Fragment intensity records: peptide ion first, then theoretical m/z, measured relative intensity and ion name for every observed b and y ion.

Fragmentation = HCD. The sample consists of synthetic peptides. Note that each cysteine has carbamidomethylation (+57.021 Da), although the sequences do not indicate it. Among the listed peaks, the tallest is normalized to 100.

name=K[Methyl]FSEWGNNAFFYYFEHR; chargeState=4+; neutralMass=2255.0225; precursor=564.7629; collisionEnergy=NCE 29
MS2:
> 156.59 (3) [y2++]
> 175.12 (7) [y1]
> 290.19 (5) [b2]
> 312.18 (31) [y2]
> 376.18 (7) [y5++]
> 377.22 (10) [b3]
> 441.22 (28) [y3]
> 457.71 (38) [y6++]
> 489.23 (9) [b8++]
> 506.26 (71) [b4]
> 524.75 (9) [b9++]
> 531.25 (58) [y7++]
> 588.29 (70) [y4]
> 604.78 (53) [y8++]
> 640.30 (39) [y9++]
> 692.34 (28) [b5]
> 697.32 (8) [y10++]
> 749.36 (27) [b6]
> 751.35 (100) [y5]
> 863.40 (28) [b7]
> 914.42 (93) [y6]
> 1061.48 (53) [y7]
> 1208.55 (15) [y8]

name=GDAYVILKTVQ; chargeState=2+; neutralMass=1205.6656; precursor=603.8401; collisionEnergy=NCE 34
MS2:
> 147.08 (26) [y1]
> 173.06 (22) [b2]
> 244.09 (100) [b3]
> 246.14 (3) [y2]
> 347.19 (5) [y3]
> 407.16 (40) [b4]
> 475.29 (44) [y4]
> 506.22 (31) [b5]
> 588.37 (31) [y5]
> 619.31 (19) [b6]
> 701.46 (30) [y6]
> 732.39 (7) [b7]
> 800.52 (16) [y7]
> 860.49 (2) [b8]
> 961.54 (17) [b9]
> 963.59 (1) [y8]
> 1060.60 (2) [b10]

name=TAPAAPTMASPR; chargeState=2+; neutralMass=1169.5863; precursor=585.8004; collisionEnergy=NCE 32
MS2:
> 173.09 (7) [b2]
> 175.12 (5) [y1]
> 270.14 (4) [b3]
> 272.17 (8) [y2]
> 341.18 (4) [b4]
> 359.20 (3) [y3]
> 380.19 (19) [y7++]
> 412.22 (4) [b5]
> 415.71 (11) [y8++]
> 430.24 (5) [y4]
> 499.76 (50) [y10++]
> 535.28 (1) [y11++]
> 561.28 (5) [y5]
> 662.33 (7) [y6]
> 759.38 (100) [y7]
> 812.40 (2) [b9]
> 830.42 (30) [y8]
> 899.43 (2) [b10]
> 901.46 (22) [y9]
> 998.51 (15) [y10]

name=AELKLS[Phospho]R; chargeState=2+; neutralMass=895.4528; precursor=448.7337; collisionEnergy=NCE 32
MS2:
> 175.12 (12) [y1]
> 201.09 (100) [b2]
> 314.17 (7) [b3]
> 342.12 (1) [y2]
> 348.69 (3) [y5++]
> 555.35 (1) [b5]
> 583.30 (4) [y4]
> 696.38 (4) [y5]

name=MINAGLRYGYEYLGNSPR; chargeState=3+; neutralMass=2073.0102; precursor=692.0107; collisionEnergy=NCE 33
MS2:
> 175.12 (7) [y1]
> 245.13 (10) [b2]
> 272.17 (5) [y2]
> 359.17 (6) [b3]
> 473.25 (3) [y4]
> 530.27 (28) [y5]
> 643.35 (11) [y6]
> 737.86 (3) [y12++]
> 756.42 (2) [b7]
> 794.40 (6) [y13++]
> 806.42 (12) [y7]
> 822.91 (28) [y14++]
> 858.41 (24) [b15++]
> 915.45 (100) [y16++]
> 919.48 (1) [b8]
> 935.46 (4) [y8]
> 971.99 (14) [y17++]
> 1098.52 (1) [y9]
> 1155.54 (4) [y10]
> 1268.61 (5) [b11]
> 1318.61 (4) [y11]

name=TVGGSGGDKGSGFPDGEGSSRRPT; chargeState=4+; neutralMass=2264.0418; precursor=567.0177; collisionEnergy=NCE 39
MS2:
> 120.07 (1) [y1]
> 201.12 (25) [b2]
> 217.12 (7) [y2]
> 258.14 (2) [b3]
> 373.22 (4) [y3]
> 380.71 (20) [y7++]
> 386.85 (2) [y11+++]
> 473.74 (100) [y9++]
> 531.25 (7) [y10++]
> 545.60 (4) [y16+++]
> 579.78 (21) [y11++]
> 583.94 (1) [y17+++]
> 602.95 (1) [y18+++]
> 621.96 (5) [y19+++]
> 650.97 (6) [y20+++]
> 653.31 (4) [y12++]
> 669.98 (4) [y21+++]
> 681.82 (11) [y13++]
> 683.65 (3) [b22+++]
> 688.98 (23) [y22+++]
> 725.34 (14) [y14++]
> 753.85 (47) [y15++]
> 817.90 (11) [y16++]
> 875.41 (3) [y17++]
> 903.92 (2) [y18++]
> 932.43 (3) [y19++]
> 946.47 (4) [y9]

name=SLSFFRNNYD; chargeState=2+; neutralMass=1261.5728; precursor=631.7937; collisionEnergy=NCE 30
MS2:
> 134.04 (4) [y1]
> 201.12 (62) [b2]
> 288.16 (17) [b3]
> 297.11 (13) [y2]
> 483.74 (3) [b8++]
> 565.27 (3) [b9++]
> 681.30 (13) [y5]
> 738.39 (6) [b6]
> 828.36 (38) [y6]
> 852.44 (3) [b7]
> 966.48 (29) [b8]
> 975.43 (31) [y7]
> 1062.46 (100) [y8]

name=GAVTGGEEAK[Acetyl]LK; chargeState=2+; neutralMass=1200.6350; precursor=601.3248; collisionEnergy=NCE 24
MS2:
> 129.07 (3) [b2]
> 147.11 (8) [y1]
> 228.13 (38) [b3]
> 260.20 (8) [y2]
> 329.18 (39) [b4]
> 386.20 (8) [b5]
> 430.30 (8) [y3]
> 437.24 (2) [y8++]
> 443.22 (3) [b6]
> 487.76 (57) [y9++]
> 501.34 (9) [y4]
> 537.30 (34) [y10++]
> 572.27 (3) [b7]
> 572.81 (1) [y11++]
> 630.38 (14) [y5]
> 701.31 (2) [b8]
> 759.42 (9) [y6]
> 772.35 (2) [b9]
> 816.45 (38) [y7]
> 873.47 (100) [y8]
> 942.45 (4) [b10]
> 974.52 (97) [y9]
> 1055.54 (5) [b11]
> 1073.58 (3) [y10]

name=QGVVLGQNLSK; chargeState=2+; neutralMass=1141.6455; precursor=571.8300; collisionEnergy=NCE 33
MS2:
> 147.11 (9) [y1]
> 186.09 (28) [b2]
> 234.14 (19) [y2]
> 285.16 (50) [b3]
> 347.23 (7) [y3]
> 380.22 (3) [y7++]
> 384.22 (6) [b4]
> 429.76 (1) [y8++]
> 461.27 (13) [y4]
> 479.29 (8) [y9++]
> 497.31 (1) [b5]
> 589.33 (6) [y5]
> 646.35 (100) [y6]
> 759.44 (72) [y7]
> 858.50 (50) [y8]
> 957.57 (11) [y9]
> 996.55 (1) [b10]
> 1014.59 (8) [y10]

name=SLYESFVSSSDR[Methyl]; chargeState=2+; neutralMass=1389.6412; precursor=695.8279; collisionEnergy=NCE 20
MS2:
> 189.13 (4) [y1]
> 201.12 (24) [b2]
> 304.16 (5) [y2]
> 364.19 (25) [b3]
> 391.19 (10) [y3]
> 478.23 (27) [y4]
> 493.23 (27) [b4]
> 565.26 (100) [y5]
> 580.26 (19) [b5]
> 595.77 (94) [y10++]
> 652.31 (4) [y11++]
> 664.33 (74) [y6]
> 727.33 (20) [b6]
> 811.39 (40) [y7]
> 826.40 (28) [b7]
> 898.43 (66) [y8]
> 913.43 (10) [b8]
> 1027.47 (47) [y9]
> 1190.53 (34) [y10]

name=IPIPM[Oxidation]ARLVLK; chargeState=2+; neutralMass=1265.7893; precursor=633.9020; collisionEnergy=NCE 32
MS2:
> 147.11 (13) [y1]
> 211.14 (80) [b2]
> 260.20 (10) [y2]
> 324.23 (18) [b3]
> 454.77 (1) [b8++]
> 472.29 (80) [y8++]
> 504.31 (7) [b9++]
> 528.83 (9) [y9++]
> 560.85 (5) [b10++]
> 577.36 (44) [y10++]
> 699.49 (3) [y6]
> 846.52 (3) [y7]
> 943.58 (100) [y8]
> 1007.61 (6) [b9]
> 1056.66 (14) [y9]
> 1120.69 (4) [b10]
> 1153.71 (8) [y10]